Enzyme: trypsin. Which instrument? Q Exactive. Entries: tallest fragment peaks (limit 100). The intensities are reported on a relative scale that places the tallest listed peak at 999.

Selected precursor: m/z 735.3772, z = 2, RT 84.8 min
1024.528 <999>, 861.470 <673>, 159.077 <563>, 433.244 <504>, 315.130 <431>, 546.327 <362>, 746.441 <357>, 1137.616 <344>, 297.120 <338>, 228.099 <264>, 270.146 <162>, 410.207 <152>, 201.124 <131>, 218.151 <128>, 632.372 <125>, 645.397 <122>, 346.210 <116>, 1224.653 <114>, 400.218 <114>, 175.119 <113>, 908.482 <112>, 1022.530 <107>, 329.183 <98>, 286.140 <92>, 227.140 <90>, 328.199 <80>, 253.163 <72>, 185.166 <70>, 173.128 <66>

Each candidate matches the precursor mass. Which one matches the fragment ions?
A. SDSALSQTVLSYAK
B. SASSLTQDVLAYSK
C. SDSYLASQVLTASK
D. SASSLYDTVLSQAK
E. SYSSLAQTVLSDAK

The answer is D. b and y ions matched to peaks: 1 for A, 4 for B, 1 for C, 11 for D and 3 for E.

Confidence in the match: 0.99
Fragment annotation:
159.077,b2
201.124,y2-NH3
218.151,y2
228.099,b3-H2O
315.130,b4-H2O
328.199,y3-H2O
329.183,y3-NH3
346.210,y3
400.218,LSQA internal
433.244,y4
546.327,y5
645.397,y6
746.441,y7
861.470,y8
1024.528,y9
1137.616,y10
1224.653,y11